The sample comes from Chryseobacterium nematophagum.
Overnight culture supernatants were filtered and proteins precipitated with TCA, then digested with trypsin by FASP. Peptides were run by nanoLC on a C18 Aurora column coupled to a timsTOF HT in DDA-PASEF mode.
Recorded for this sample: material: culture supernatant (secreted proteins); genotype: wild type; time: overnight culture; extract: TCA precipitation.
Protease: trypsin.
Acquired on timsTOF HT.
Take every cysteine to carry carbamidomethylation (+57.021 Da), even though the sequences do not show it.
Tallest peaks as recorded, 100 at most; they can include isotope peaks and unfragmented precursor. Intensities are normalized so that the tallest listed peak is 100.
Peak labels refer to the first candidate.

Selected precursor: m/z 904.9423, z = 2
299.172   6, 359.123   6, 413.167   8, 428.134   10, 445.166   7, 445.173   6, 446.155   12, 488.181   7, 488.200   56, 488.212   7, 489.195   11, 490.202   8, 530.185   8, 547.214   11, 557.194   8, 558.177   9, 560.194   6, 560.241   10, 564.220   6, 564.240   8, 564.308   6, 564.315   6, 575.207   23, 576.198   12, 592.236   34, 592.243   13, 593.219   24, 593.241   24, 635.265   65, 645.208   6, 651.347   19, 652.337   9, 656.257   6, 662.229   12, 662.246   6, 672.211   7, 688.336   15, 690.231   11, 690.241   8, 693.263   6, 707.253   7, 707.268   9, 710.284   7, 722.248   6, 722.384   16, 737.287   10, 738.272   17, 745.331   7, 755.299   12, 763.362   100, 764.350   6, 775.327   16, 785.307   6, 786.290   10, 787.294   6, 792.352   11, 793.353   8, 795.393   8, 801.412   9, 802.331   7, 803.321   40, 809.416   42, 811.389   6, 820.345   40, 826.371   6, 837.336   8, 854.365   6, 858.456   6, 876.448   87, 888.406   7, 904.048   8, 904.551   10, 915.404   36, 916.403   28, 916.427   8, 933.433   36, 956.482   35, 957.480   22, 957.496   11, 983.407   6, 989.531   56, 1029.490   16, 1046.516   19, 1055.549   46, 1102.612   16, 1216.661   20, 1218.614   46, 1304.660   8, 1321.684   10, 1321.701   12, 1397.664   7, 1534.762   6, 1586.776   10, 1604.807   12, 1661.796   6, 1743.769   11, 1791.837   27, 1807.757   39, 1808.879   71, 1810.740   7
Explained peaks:
y5 488.200
y6 635.265
y7 763.362
y8 876.448
y9 989.531
y10 1102.612
y11 1216.661
y15 1661.796
b5 593.219
b6 707.268
b7 820.345
b8 933.433
b9 1046.516
b11 1321.684
b14 1604.807
b5-H2O 575.207
b5-NH3 576.198
b6-NH3 690.241
b7-H2O 802.331
b7-NH3 803.321
b9-NH3 1029.490
b11-NH3 1304.660
b11-H2O++ 652.337
b14-H2O 1586.776
a7 792.352
parent 1808.879
int. DNE 359.123
int. PDAE 413.167
int. SDNE 446.155
a7 M+1 793.353
Interpretation: FSDNENLIIKFPDAEG [confident]
Precursor error: +4.0 ppm | Share of listed intensity explained: 47% | Bonds covered: 9 of 15 | Observed mass: 1807.870 Da | Cleavage: one end was not made by the enzyme